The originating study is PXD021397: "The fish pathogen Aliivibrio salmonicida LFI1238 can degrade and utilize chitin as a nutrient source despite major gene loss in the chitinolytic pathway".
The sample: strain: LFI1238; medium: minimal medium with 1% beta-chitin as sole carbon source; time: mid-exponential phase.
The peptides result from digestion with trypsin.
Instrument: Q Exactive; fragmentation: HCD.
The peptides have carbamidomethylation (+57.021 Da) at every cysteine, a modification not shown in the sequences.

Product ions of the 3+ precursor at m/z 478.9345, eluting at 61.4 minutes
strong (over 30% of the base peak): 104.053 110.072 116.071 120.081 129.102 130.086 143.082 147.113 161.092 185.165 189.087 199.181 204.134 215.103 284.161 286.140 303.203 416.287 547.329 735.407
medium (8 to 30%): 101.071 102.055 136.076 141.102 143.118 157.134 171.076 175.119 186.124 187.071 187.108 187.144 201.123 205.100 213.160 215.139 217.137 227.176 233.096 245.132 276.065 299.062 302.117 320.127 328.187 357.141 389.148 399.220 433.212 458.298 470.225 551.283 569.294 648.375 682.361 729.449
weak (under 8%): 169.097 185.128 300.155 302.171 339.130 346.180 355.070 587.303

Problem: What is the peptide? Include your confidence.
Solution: STIVDALSTMLVGK
ID confidence: firm, 99%

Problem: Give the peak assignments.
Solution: 204.13 (y2) | 161.09 (a2) | 129.10 (y1-H2O) | 303.20 (y3) | 189.09 (b2) | 147.11 (y1) | 104.05 (Imm-M) | 284.16 (b3-H2O) | 735.41 (y7) | 130.09 (y1-NH3) | 286.14 (internal-VDA) | 547.33 (y5) | 416.29 (y4) | 302.12 (internal-STM-H2O) | 648.38 (y6) | 187.11 (y2-NH3) | 433.21 (internal-LSTM) | 171.08 (b2-H2O) | 320.13 (internal-STM) | 328.19 (internal-IVD) | 186.12 (y2-H2O) | 569.29 (b6-H2O) | 346.18 (internal-TML) | 300.16 (internal-DAL) | 302.17 (b3) | 587.30 (b6)

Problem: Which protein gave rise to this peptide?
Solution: Glyceraldehyde-3-phosphate dehydrogenase (gap, B6EN84), residues 291 to 304.

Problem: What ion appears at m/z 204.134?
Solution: Peak at m/z 204.134, assigned y2: the last 2 residues (GK), charge 1+.

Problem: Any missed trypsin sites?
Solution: Zero.